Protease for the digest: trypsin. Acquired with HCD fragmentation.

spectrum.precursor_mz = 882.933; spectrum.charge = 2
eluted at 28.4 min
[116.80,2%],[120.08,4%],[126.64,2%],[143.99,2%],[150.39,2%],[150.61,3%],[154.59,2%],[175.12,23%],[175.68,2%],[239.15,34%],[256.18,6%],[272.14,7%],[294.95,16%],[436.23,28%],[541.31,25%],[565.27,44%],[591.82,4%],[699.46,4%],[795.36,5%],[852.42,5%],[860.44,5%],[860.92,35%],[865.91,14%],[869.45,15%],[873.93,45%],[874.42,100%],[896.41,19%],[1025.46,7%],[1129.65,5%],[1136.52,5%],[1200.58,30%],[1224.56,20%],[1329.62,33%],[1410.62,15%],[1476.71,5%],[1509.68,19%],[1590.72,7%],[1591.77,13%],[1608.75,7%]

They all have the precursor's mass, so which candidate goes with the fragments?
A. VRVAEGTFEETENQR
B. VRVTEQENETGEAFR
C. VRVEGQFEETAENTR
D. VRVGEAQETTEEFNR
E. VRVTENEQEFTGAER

(D)
Matched fragment ions of the b and y series: 5 for A, 5 for B, 7 for C, 15 for D and 5 for E.

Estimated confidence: secure
Fragment ions:
- y1, 175.12
- y3, 436.23
- y4, 565.27
- y6, 795.36
- y7, 896.41
- y8, 1025.46
- y10, 1224.56
- y12, 1410.62
- y13, 1509.68
- b2, 256.18
- b5, 541.31
- b8, 869.45
- b11, 1200.58
- b12, 1329.62
- b13, 1476.71
- y2-NH3, 272.14
- b2-NH3, 239.15
- b8-NH3, 852.42
- parent-H2O 2+, 873.93
- parent-NH3 2+, 874.42
- imm F, 120.08